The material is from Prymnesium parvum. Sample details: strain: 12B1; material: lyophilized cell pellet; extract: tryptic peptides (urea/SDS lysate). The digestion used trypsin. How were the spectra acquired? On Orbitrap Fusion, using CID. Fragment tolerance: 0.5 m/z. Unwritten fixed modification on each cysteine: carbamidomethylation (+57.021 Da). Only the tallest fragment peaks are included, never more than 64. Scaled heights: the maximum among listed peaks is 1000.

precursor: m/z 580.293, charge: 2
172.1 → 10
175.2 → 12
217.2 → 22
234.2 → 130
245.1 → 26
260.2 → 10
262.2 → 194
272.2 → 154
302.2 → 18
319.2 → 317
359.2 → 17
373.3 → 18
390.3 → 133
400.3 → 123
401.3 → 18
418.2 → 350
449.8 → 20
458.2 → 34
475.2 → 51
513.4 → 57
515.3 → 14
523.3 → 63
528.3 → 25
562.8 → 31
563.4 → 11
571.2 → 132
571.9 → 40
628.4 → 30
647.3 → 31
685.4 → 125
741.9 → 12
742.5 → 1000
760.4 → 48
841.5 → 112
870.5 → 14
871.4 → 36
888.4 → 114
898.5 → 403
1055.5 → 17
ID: NFGVGGDIQPR (confidence 99%)
Mods: none
Monoisotopic mass: 1158.5782 Da
Intensity explained: 94%
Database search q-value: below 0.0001
Source protein: 60S ribosomal protein L7a (AB1Y20_004130, A0AB34J8A0)
Residues: 41-51
Protein's organism: Prymnesium parvum
Assigned peaks: 175.2 -> y1, 272.2 -> y2, 400.3 -> y3, 513.4 -> y4, 628.4 -> y5, 685.4 -> y6, 742.5 -> y7, 841.5 -> y8, 898.5 -> y9, 449.8 -> y9++, 523.3 -> y10++, 262.2 -> b2, 319.2 -> b3, 418.2 -> b4, 475.2 -> b5, 647.3 -> b7, 760.4 -> b8, 888.4 -> b9, 245.1 -> b2-NH3, 302.2 -> b3-NH3, 458.2 -> b5-NH3, 515.3 -> b6-NH3, 870.5 -> b9-H2O, 871.4 -> b9-NH3, 234.2 -> a2, 390.3 -> a4, 571.2 -> p-H2O++